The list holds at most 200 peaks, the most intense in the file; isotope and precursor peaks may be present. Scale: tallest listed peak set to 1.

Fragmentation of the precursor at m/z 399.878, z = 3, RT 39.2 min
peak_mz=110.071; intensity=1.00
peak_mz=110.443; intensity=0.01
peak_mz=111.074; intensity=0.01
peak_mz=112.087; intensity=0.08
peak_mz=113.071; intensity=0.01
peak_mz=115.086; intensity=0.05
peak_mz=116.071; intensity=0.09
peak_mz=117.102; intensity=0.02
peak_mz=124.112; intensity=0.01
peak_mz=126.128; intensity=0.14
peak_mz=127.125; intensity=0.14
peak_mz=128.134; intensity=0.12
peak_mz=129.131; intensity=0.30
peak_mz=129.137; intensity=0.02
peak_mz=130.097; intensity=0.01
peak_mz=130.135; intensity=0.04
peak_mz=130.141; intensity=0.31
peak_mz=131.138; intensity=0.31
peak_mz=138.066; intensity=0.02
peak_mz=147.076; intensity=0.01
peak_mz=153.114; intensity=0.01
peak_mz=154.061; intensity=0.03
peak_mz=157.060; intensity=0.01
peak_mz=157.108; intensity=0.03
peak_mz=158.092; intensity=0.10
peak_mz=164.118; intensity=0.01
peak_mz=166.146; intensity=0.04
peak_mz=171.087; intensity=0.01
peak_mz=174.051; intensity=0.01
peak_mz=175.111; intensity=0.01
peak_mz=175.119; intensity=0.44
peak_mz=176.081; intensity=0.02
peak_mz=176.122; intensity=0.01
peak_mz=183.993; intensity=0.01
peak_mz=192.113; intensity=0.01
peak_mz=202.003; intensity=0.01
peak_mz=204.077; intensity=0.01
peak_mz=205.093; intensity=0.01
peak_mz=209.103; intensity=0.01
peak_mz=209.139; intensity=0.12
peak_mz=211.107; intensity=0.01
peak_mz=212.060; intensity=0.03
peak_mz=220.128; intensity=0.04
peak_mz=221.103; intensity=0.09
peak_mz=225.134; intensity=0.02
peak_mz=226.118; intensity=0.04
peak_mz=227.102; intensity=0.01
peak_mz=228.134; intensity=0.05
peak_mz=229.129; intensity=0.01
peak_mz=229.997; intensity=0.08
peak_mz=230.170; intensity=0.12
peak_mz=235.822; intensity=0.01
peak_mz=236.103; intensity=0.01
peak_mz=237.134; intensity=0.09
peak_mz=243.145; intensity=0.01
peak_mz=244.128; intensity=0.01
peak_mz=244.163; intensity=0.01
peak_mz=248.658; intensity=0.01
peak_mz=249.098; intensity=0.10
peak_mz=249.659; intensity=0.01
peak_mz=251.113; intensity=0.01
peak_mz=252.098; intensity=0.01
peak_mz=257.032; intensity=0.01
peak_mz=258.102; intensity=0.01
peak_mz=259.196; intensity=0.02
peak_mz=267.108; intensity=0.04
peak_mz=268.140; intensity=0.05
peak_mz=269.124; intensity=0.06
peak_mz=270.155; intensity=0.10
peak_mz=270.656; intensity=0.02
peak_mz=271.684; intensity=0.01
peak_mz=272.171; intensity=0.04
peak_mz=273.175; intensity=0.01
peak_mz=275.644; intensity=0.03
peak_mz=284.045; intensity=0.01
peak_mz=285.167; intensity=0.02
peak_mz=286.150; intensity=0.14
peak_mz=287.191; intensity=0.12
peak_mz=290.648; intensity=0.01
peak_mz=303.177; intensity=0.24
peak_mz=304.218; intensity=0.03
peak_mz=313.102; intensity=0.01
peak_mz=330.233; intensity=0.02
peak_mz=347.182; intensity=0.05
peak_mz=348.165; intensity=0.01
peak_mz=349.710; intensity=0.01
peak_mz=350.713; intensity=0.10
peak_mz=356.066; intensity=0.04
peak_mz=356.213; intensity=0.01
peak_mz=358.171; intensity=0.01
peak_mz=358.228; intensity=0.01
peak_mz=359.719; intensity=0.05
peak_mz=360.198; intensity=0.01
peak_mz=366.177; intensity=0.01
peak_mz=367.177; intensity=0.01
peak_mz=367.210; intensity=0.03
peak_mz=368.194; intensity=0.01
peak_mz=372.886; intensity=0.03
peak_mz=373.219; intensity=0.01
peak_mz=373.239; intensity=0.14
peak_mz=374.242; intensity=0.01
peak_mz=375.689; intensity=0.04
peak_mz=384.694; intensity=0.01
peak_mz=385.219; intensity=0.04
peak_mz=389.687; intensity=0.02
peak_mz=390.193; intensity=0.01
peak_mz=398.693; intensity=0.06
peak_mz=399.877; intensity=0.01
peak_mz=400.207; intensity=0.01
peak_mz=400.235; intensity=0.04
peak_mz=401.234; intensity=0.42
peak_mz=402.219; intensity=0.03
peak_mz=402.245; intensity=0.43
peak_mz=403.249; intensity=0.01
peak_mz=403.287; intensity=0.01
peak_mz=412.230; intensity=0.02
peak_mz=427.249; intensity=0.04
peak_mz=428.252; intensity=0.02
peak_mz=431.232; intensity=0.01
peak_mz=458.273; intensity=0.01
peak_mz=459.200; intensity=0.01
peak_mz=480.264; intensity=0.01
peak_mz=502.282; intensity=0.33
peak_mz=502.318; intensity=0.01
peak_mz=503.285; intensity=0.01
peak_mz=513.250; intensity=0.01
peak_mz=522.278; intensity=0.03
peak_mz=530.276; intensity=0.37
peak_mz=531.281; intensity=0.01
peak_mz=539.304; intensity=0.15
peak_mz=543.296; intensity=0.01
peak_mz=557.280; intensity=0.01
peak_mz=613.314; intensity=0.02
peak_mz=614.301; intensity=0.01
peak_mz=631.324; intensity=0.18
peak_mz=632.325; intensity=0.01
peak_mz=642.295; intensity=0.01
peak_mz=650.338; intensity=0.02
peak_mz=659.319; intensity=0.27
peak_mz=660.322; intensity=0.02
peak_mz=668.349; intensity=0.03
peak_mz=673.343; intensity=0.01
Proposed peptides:
1. (+229.16)-GNEEHVQR (0.99)
Theoretical neutral mass: 1196.6101 Da
Cleavages seen: 6 of 7
Neutral mass: 1196.612 Da
Peaks accounted for: 175.119 [y1]; 303.177 [y2]; 402.245 [y3]; 539.304 [y4]; 270.155 [y4(2+)]; 668.349 [y5]; 287.191 [b1]; 530.276 [b3]; 659.319 [b4]; 157.108 [y1-H2O]; 158.092 [y1-NH3]; 285.167 [y2-H2O]; 286.150 [y2-NH3]; 385.219 [y3-NH3]; 522.278 [y4-NH3]; 650.338 [y5-H2O]; 513.250 [b3-NH3]; 642.295 [b4-NH3]; 389.687 [b5-H2O(2+)]; 259.196 [a1]; 373.239 [a2]; 502.282 [a3]; 631.324 [a4]; 399.877 [prec(3+)]; 209.139 [internal HV-CO]; 228.134 [internal VQ]; 237.134 [internal HV]; 249.098 [internal EH-H2O]; 267.108 [internal EH]; 348.165 [internal EHV-H2O]; 366.177 [internal EHV]; 110.071 [imm H]; 112.087 [imm R-NH3]; 230.170 [intact tag]; 126.128 [tag reporter]; 127.125 [tag reporter]; 128.134 [tag reporter]; 129.131 [tag reporter]; 129.137 [tag reporter]; 130.135 [tag reporter]; 130.141 [tag reporter]; 131.138 [tag reporter]; 111.074 [imm H isotope]; 176.122 [y1 isotope]; 270.656 [y4(2+) isotope]; 374.242 [a2 isotope]; 390.193 [b5-H2O(2+) isotope]; 400.207 [prec(3+) isotope]; 403.249 [y3 isotope]; 503.285 [a3 isotope]; 531.281 [b3 isotope]; 632.325 [a4 isotope]; 660.322 [b4 isotope]

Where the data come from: This sample is of Chlamydomonas reinhardtii origin. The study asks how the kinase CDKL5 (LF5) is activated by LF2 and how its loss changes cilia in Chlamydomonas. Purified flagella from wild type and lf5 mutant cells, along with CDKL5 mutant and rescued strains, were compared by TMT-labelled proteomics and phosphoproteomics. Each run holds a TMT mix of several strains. Sample conditions: method: TMT 6-plex, Q Exactive Plus. The sample was digested using trypsin. The experiment used HCD for fragmentation.